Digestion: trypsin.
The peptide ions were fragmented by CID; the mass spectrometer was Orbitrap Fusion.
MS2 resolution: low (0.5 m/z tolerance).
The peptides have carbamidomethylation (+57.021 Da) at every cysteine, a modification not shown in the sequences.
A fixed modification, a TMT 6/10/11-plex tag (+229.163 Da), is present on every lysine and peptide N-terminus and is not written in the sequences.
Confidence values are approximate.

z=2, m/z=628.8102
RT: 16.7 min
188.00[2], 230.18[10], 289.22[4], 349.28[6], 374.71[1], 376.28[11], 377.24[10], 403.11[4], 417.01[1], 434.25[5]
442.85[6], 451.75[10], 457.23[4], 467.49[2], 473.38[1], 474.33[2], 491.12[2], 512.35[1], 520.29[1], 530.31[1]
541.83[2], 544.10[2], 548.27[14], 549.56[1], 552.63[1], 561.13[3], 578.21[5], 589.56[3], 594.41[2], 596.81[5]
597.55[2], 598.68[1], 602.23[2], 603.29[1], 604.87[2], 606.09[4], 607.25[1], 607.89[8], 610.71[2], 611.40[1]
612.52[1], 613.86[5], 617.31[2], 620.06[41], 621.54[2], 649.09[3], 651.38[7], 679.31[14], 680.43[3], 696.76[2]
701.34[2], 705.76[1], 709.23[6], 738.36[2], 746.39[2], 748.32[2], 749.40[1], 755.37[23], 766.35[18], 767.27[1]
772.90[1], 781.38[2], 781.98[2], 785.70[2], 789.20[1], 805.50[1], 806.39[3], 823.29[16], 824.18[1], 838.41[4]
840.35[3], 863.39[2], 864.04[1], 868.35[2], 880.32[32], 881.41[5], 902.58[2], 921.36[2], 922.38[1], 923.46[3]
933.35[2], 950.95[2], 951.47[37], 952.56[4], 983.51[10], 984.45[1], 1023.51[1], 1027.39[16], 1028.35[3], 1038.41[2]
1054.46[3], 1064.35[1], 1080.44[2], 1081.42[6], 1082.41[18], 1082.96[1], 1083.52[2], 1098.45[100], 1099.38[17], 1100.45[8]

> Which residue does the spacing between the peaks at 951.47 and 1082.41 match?
The residue mass of methionine (M) is 131.04, which matches the gap of 130.94.

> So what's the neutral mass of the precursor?
M = (m/z − 1.00728) × 2 = 1255.606 Da.

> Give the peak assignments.
y4: 491.12
y5: 578.21
y6: 709.23
y7: 823.29
y8: 880.32
b1: 377.24
b3: 548.27
b4: 679.31
b5: 766.35
b7: 951.47
b8: 1082.41
y5-NH3: 561.13
b5-H2O: 748.32
a1: 349.28
a5: 738.36
a7: 923.46
a8: 1054.46
prec-H2O++: 620.06
b4 iso1: 680.43
b5 iso1: 767.27
y7 iso1: 824.18
y8 iso1: 881.41
b7 iso1: 952.56

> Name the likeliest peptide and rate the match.
FGNMSGQMR (very strong, 99%)

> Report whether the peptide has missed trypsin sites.
None.

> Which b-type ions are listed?
b1, b3, b4, b5, b7 and b8.